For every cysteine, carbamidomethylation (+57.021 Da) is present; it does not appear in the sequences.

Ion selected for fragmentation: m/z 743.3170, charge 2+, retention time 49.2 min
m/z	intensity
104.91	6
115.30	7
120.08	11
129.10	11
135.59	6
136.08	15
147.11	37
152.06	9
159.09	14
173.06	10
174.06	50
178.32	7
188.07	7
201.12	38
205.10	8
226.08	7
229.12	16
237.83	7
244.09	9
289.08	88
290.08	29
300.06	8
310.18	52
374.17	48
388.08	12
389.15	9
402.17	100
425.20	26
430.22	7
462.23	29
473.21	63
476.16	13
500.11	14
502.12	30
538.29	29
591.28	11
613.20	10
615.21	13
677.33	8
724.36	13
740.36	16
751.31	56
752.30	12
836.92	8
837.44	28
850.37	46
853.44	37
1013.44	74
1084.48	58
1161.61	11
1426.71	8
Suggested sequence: [+42.0106]-MDLAYVCEWEK (highly likely, 90%)
PTMs: acetylation on the N-terminus
Molecular formula: C66H96N14O21S2
Theoretical neutral mass: 1484.6316 Da
Precursor mass error: -8.2 ppm
Share of listed intensity explained: 65%
Neutral mass: 1484.619 Da
Order not shown by the fragments: W9-E10
Fragment annotation: 129.10 (y1-H2O), 136.08 (imm. Y), 147.11 (y1), 159.09 (imm. W), 174.06 (b1), 201.12 (int DL-CO), 229.12 (int DL), 289.08 (b2), 290.08 (int CE), 374.17 (a3), 389.15 (int VCE), 402.17 (b3), 462.23 (y3), 473.21 (b4), 476.16 (int CEW), 591.28 (y4), 751.31 (y5), 850.37 (y6), 1013.44 (y7), 1084.48 (y8)

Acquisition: Taxonomy: Homo sapiens. Experimental condition: run type: fraction series; strain: Hep3B; material: cells; health: hepatocellular carcinoma; method: Q Exactive, data-dependent LC-MS/MS; fraction: fraction 3. Fragment ions were generated by HCD.